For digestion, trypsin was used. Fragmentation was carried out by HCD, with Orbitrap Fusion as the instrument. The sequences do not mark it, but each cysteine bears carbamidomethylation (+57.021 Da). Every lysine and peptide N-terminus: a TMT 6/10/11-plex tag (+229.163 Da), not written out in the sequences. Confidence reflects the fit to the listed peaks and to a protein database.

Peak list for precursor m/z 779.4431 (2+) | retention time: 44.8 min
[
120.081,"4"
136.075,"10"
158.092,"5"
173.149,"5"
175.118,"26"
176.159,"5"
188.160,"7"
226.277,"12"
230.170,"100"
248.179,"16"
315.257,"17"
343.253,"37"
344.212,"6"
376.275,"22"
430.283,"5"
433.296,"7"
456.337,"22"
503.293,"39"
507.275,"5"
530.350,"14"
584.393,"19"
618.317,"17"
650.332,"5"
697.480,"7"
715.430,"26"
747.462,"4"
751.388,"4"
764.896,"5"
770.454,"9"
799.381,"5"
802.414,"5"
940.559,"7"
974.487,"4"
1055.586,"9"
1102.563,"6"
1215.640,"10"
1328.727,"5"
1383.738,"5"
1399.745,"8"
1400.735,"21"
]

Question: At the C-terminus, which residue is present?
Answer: R (arginine).

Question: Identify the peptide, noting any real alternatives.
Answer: LIQIQDN[+0.9840]GTGIR 99%

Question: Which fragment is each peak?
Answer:
  158.092 y_1-NH3
  175.118 y_1
  230.170 cleaved tag
  315.257 a_1
  343.253 b_1
  456.337 b_2
  503.293 y_5
  584.393 b_3
  618.317 y_6
  697.480 b_4
  940.559 b_6
  974.487 y_9
  1055.586 b_7
  1215.640 y_11

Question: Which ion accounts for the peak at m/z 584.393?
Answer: m/z: 584.393 | Ion: b_3 | Description: the first 3 residues (LIQ), charge 1+

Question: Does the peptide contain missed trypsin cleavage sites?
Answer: No.